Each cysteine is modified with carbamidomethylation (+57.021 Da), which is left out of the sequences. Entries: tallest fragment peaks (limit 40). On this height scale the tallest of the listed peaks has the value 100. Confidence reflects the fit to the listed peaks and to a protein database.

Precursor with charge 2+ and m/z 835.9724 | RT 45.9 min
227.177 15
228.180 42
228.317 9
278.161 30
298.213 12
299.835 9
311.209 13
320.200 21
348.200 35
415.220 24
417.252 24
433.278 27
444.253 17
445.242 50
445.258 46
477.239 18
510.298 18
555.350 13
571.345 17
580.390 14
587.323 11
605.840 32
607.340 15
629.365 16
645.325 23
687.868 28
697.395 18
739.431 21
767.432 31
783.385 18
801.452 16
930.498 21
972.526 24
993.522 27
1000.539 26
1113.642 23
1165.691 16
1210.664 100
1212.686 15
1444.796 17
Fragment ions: y4 = 444.253, y10 = 1000.539, y11 = 1113.642, y12 = 1210.664, y12 2+ = 605.840, y14 = 1444.796, b2 = 227.177, b3 = 298.213, b9 = 972.526, internal-LAET = 415.220
Leading candidate: LLAYPLAETLAAPEAK
Certainty: fairly confident, 90%
Modified residues: none
Calculated mass: 1669.9291 Da
Mass error: +0.7 ppm
Cleavages seen: 7 of 15
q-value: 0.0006
Protein: glutamate--tRNA ligase (CHLRE_07g313700v5, A0A2K3DII9)
Position in protein: 435-450
Taxon: Chlamydomonas reinhardtii
Measured neutral mass: 1669.930 Da
Order taken from the database: A7-T9, L10-A12, P13-K16

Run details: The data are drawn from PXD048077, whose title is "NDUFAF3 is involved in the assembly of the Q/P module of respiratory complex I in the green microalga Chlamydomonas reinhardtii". The sample comes from Chlamydomonas reinhardtii. Experimental condition: material: purified mitochondria; extract: immunoprecipitation eluate. Cleavage enzyme: trypsin. Spectra were acquired on Q Exactive.